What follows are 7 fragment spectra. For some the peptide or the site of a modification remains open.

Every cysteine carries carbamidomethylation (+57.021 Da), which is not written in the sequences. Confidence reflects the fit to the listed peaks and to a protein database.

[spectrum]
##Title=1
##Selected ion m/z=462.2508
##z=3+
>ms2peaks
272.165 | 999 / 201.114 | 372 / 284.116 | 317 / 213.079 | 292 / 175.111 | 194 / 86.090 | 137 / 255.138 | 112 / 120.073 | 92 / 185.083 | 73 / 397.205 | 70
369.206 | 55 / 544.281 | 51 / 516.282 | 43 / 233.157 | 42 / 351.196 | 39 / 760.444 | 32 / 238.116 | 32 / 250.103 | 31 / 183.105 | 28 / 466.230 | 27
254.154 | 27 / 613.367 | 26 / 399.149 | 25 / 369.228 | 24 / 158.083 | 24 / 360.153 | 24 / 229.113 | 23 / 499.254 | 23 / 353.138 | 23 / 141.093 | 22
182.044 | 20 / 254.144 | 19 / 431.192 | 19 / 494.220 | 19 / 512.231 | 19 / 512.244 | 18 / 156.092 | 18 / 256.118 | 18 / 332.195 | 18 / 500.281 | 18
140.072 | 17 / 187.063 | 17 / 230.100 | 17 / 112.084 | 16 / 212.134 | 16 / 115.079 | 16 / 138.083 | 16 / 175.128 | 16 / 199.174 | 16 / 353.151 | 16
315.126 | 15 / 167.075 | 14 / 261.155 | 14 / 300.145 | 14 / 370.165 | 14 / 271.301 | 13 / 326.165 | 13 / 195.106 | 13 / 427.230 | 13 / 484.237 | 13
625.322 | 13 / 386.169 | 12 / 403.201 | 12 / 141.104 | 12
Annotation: {"500.281": "y4+", "613.367": "y5+ +I", "760.444": "y6+ +F", "326.165": "b3+ +DLP", "512.231": "b5+ +DA", "625.322": "b6+ +L", "370.165": "y3-NH3+", "494.220": "b5-H2O+", "484.237": "a5+"}
Putative peptide: DLPDALFIIDPR
Match probability: 0.90
Calculated mass: 1383.7398 Da | Protein: Small ribosomal subunit protein uS2 (rpsB, P21464) | Residues the ladder does not order: D1-P3, D4-A5, I9-R12

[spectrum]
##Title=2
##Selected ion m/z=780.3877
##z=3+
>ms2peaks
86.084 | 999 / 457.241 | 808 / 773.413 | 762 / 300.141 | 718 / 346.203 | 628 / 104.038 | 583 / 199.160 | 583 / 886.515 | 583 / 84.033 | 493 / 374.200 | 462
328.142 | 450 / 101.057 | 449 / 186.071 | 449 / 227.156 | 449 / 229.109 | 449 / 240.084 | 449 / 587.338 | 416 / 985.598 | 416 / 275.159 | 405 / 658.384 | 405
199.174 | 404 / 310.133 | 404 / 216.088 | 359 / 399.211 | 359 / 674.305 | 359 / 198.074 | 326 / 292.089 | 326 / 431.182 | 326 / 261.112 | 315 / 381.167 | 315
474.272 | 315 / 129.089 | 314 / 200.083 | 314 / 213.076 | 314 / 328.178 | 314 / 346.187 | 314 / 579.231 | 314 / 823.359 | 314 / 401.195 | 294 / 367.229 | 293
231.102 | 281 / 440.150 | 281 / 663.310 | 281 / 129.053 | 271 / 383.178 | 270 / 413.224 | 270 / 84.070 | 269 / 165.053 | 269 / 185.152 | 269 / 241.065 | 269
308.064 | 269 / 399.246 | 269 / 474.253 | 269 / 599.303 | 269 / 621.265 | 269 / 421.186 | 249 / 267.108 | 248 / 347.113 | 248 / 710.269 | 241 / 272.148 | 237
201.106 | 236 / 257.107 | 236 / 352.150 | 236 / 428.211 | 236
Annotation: {"346.203": "y4+", "474.272": "y5+ +Q", "658.384": "y7+ +AI", "773.413": "y8+ +D", "886.515": "y9+ +I", "621.265": "b5+", "823.359": "b7+ +AM", "457.241": "y5-NH3+", "674.305": "b6-H2O+"}
Putative peptide: IIM(ox)CSAMGQQSMVIDAIQAGAK
Match probability: 0.70
Other candidates: IIMCSAMGQQSM(ox)VIDAIQAGAK (prob. 0.10); IIMCSAM(ox)GQQSMVIDAIQAGAK (prob. 0.05)
The doubt is over which residue is modified.
Protein: Chemotaxis protein CheY (cheY, P24072)

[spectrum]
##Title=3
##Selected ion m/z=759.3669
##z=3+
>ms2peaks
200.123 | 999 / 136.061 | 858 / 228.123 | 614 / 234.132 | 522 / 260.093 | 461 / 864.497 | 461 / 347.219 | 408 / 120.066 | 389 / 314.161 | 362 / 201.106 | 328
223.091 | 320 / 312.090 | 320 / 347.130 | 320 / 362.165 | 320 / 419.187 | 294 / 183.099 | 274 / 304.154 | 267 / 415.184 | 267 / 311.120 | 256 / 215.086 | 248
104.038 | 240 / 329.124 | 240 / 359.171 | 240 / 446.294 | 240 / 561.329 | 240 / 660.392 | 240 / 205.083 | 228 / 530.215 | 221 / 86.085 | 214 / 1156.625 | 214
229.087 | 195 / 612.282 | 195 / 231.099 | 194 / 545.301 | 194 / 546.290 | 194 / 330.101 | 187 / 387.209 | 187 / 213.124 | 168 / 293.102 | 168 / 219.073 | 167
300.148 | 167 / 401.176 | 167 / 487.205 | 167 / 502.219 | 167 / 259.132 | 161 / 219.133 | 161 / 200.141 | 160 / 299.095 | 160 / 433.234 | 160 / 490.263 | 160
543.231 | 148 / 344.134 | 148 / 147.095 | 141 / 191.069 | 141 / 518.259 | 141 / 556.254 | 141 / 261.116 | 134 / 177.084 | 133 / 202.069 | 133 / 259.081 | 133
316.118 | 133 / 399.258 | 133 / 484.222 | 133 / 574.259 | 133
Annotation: {"446.294": "y4+", "561.329": "y5+ +D", "660.392": "y6+ +V", "864.497": "y8+ +GF", "359.171": "b3+ +NIM", "574.259": "b5+ +QS", "556.254": "b5-H2O+", "200.141": "a2+"}
Putative peptide: NIMQSMVDNSYEGFVDVISK
Match probability: 0.90
Calculated mass: 2275.0501 Da | Protein: Putative signal peptide peptidase SppA (sppA, O34525) | Residues the ladder does not order: N1-M3, Q4-S5, M6-E12, G13-F14, V17-K20

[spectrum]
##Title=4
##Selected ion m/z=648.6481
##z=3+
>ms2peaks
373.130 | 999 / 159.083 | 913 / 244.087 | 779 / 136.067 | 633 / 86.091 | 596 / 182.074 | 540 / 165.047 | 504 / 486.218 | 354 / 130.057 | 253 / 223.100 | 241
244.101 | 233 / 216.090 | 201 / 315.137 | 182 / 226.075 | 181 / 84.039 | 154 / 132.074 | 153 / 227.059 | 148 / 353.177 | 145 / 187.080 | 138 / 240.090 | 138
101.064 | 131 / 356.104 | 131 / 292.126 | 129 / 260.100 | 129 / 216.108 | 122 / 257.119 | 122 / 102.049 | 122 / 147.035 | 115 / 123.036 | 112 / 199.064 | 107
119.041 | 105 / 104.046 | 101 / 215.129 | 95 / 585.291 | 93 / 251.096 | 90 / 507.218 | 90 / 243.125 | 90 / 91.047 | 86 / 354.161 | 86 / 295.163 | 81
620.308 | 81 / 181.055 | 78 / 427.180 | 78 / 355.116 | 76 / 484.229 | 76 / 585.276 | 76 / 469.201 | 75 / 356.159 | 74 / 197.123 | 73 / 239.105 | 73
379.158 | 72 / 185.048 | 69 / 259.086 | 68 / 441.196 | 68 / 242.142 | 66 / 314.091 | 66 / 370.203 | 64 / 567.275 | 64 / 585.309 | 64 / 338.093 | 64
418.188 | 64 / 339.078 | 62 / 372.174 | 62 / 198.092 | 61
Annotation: {"295.163": "y2+ +IY", "373.130": "b3+ +NEE", "486.218": "b4+ +L", "585.291": "b5+ +V", "356.104": "b3-NH3+", "469.201": "b4-NH3+", "567.275": "b5-H2O+"}
Putative peptide: NEELVSYQQLMAGWIY
Match probability: 0.90
Calculated mass: 1942.9135 Da | Protein: Nucleoside diphosphate kinase (ndk, P31103) | Residues the ladder does not order: N1-E3, S6-W14, I15-Y16

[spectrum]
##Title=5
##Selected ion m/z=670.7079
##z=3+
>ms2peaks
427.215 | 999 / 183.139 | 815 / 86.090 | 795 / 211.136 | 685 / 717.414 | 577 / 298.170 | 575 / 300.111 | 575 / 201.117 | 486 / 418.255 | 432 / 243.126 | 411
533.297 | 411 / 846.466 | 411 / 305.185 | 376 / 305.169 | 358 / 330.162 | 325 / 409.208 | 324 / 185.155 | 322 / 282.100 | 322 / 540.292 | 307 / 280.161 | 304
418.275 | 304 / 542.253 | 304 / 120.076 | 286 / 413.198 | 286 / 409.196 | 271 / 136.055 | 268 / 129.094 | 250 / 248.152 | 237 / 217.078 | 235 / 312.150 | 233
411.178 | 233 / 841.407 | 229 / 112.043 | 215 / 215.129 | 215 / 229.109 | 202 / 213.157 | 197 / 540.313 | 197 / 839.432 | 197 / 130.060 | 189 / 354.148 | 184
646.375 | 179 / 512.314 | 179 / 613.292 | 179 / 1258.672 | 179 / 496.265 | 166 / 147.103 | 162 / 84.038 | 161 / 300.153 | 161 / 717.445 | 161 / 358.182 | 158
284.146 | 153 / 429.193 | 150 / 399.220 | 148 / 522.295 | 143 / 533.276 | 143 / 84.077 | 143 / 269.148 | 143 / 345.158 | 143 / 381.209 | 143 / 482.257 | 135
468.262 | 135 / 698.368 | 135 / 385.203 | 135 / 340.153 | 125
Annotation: {"305.185": "y3+ +GTK", "418.275": "y4+ +I", "533.297": "y5+ +D", "646.375": "y6+ +I", "717.414": "y7+ +A", "846.466": "y8+ +E", "1258.672": "y12+", "213.157": "b2+ +IV"}
Putative peptide: IVPISEIPSDLEAIDIGTK
Match probability: 0.90
Calculated mass: 2009.0932 Da | Protein: Phosphoglycerate kinase (pgk, P40924) | Residues the ladder does not order: I1-V2, P3-I7, P8-L11, G17-K19

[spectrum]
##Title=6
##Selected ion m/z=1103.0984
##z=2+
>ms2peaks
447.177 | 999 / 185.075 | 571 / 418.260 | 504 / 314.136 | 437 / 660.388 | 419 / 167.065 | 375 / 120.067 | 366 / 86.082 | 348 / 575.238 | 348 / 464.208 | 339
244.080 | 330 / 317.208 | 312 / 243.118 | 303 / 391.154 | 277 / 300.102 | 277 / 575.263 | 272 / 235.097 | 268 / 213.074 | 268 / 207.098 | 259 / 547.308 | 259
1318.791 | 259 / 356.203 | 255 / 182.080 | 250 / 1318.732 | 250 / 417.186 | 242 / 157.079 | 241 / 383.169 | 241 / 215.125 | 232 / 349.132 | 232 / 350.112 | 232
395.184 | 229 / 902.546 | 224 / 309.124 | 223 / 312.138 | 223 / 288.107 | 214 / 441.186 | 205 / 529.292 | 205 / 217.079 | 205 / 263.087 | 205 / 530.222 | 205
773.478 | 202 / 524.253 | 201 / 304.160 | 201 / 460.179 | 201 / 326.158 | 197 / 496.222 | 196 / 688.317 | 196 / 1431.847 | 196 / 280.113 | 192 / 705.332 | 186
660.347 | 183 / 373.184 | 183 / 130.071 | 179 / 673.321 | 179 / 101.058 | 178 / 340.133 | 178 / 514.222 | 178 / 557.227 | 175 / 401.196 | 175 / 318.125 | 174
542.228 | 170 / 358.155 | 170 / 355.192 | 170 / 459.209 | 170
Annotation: {"418.260": "y4+", "547.308": "y5+ +E", "660.388": "y6+ +L", "773.478": "y7+ +I", "1318.732": "y12+", "529.292": "y5-H2O+", "514.222": "b5-NH3+"}
Putative peptide: QAPSFDQLSTEVEILETGIK
Match probability: 0.90
Calculated mass: 2204.1212 Da | Protein: ATP synthase subunit beta (atpD, P37809) | Residues the ladder does not order: Q1-L8, S9-E13, T17-K20

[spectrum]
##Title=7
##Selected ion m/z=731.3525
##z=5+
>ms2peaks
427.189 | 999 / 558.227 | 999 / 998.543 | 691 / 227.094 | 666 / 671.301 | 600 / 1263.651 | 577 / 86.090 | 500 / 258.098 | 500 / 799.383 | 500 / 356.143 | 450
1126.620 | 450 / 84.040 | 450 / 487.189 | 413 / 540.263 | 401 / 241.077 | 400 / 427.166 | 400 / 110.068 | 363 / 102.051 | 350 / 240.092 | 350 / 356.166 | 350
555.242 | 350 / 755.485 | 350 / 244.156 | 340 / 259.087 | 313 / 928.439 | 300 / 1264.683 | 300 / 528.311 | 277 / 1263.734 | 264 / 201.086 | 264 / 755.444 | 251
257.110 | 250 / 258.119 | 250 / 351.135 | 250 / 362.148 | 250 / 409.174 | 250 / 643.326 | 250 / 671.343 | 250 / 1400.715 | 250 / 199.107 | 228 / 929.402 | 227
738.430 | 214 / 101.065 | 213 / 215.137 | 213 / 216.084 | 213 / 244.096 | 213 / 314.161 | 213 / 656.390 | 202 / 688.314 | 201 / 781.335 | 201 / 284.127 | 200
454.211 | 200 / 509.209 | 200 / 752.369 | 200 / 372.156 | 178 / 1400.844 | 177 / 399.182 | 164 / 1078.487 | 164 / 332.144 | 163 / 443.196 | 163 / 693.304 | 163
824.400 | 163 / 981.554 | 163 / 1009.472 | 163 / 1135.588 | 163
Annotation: {"656.390": "y5+", "755.444": "y6+ +V", "998.543": "y8+ +NE", "1263.651": "y10+ +HQ", "1400.715": "y11+ +H", "487.189": "b4+", "558.227": "b5+ +A", "671.301": "b6+ +I", "738.430": "y6-NH3+", "824.400": "y13-H2O++", "509.209": "HQNE internal"}
Putative peptide: MPEEAIQEIAVSSSEEQEQHHHQNEVQQRPK
Match probability: 0.90
Calculated mass: 3651.6972 Da | Protein: Cell division protein FtsA (ftsA, P28264) | Residues the ladder does not order: M1-E4, Q7-H20, H22-Q23, N24-E25, Q27-K31

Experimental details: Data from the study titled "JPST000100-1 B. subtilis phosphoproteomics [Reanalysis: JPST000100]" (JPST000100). The sample was obtained from Bacillus subtilis. Digestion enzyme: trypsin. Data acquired on TripleTOF 5600.